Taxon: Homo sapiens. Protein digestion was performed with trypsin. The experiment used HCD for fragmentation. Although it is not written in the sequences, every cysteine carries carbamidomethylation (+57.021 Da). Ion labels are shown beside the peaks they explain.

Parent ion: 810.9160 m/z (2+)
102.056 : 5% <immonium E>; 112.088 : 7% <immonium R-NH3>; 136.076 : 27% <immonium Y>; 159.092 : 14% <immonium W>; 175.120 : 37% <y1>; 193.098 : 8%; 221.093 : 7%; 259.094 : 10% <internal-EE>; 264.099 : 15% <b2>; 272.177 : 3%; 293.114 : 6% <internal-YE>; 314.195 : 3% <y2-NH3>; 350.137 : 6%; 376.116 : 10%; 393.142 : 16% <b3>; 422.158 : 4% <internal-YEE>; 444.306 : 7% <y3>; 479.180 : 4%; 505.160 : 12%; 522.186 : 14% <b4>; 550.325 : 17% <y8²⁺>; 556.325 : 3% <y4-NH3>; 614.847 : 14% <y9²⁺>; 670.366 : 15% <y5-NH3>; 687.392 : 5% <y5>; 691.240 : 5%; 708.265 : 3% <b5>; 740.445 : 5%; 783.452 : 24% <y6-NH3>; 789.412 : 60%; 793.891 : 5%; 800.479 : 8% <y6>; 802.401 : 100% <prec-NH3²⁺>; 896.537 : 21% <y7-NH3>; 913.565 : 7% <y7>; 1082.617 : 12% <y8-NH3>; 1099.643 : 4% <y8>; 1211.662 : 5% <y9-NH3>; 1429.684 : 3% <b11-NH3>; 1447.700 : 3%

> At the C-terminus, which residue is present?
Residue: arginine (R).

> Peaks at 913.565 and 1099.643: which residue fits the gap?
Delta = 186.078; match: tryptophan (W) (residue mass 186.079).

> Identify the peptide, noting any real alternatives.
[Carbamyl]-GYEEWLLNEIRR
How sure: 0.99